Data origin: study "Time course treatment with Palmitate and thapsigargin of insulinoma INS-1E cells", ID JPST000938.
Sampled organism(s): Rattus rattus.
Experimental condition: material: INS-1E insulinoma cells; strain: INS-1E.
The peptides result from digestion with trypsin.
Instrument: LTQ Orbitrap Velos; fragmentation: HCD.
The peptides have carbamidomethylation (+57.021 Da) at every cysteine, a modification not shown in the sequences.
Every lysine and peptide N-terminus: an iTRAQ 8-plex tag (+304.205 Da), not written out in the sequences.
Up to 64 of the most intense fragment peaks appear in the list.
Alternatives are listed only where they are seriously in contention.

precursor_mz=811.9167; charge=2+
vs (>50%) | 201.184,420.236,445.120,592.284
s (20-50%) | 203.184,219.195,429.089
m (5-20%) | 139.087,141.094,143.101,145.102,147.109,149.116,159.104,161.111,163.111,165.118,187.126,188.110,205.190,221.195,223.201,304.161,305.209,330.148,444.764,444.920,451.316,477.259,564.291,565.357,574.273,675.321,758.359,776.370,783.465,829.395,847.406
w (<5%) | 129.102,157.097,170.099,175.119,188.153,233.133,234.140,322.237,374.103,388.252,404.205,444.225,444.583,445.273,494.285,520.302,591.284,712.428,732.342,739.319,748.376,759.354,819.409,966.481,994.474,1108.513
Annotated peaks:
ion	m/z
y1 +K	451.32
y2 +N	565.36
y3 +F	712.43
y4 +A	783.47
b1 +D	420.24
b2 +G	477.26
b3 +D	592.28
b4 +M(ox)	739.32
b3-H2O	574.27
b4-CH4SO	675.32
b5-CH4SO	776.37
b6-CH4SO	847.41
b7-CH4SO	994.47
b8-CH4SO	1108.51
a3	564.29
tag ion	305.21
Peptide matches:
  DGDM(ox)TAFNK (very strong, 99%)
Chemical formula: C55[13C]14H111N17[15N]2O23S | Bonds covered: 8 of 8 | Protein: Eukaryotic translation initiation factor 4E nuclear import factor 1 (Eif4enif1, A0A8I6A9M0) | Observed mass: 1621.819 Da | Residues the ladder does not order: none